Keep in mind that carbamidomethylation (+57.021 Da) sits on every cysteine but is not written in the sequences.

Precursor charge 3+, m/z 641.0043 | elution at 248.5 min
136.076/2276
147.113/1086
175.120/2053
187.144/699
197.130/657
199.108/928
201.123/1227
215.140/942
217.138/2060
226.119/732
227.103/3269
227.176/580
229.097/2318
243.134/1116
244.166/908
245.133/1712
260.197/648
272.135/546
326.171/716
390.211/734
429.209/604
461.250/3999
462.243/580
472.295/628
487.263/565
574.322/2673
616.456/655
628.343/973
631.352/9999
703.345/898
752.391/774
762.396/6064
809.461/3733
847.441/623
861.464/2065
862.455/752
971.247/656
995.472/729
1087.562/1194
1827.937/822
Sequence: MLLELSFPEVMGLATNR (secure, 99%)
PTMs: none
Elemental formula: C85H141N21O25S2
Calculated mass: 1919.9849 Da
Error: +3.2 ppm
Intensity explained: 62%
Bond coverage: 9 of 16
Protein: Unconventional myosin-VIIb (MYO7B, Q6PIF6)
Protein positions: 1445-1461
Precursor neutral mass: 1919.991 Da
Assignments: [(631.352, "y6"), (762.396, "y7"), (461.250, "y4"), (227.103, "internal-PE"), (861.464, "y8"), (217.138, "a2"), (175.120, "y1"), (245.133, "b2"), (201.123, "internal-LS"), (1087.562, "y10"), (243.134, "internal-LE"), (215.140, "internal-LE-CO"), (199.108, "internal-PE-CO"), (390.211, "y3"), (326.171, "internal-PEV"), (227.176, "internal-LL"), (487.263, "b4"), (272.135, "y2-NH3")]

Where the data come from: Species of origin: Homo sapiens. Digestion of the proteins employed trypsin. Precursors were fragmented using HCD.